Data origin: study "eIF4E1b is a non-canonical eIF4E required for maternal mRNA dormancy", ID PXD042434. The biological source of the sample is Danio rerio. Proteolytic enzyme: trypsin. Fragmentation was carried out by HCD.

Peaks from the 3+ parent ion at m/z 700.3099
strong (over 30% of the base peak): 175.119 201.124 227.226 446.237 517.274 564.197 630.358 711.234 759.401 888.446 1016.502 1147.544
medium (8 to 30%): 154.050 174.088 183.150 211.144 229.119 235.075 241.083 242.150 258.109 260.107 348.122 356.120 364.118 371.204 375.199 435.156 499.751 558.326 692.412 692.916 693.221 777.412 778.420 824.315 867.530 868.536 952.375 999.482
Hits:
1) SM[Oxidation]EAEM[Oxidation]IQMQEELAAAER: 99%
Mods: oxidation on M2 and oxidation on M6
Elemental formula: C83H139N23O34S3
Theoretical neutral mass: 2097.9017 Da
Error: +2.9 ppm
Bond coverage: 15 of 17
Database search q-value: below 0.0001
From protein: Myosin-9 isoform X1 (myh9b, A0AC58J082)
Position in protein: 1680-1697
Order taken from the database: S1-M2, A16-E17
Fragment ions: y1 175.119 | b2 235.075 | internal-IQ 242.150 | internal-QE 258.109 | internal-QM 260.107 | internal-M[Oxidation]EA 348.122 | b3 364.118 | y3 375.199 | b4 435.156 | y4 446.237 | y9-H2O^2+ 499.751 | y5 517.274 | b5 564.197 | y6 630.358 | b6-H2O 693.221 | b6 711.234 | y7 759.401 | b7 824.315 | y8 888.446 | b8 952.375 | y9-NH3 999.482 | y9 1016.502 | y10 1147.544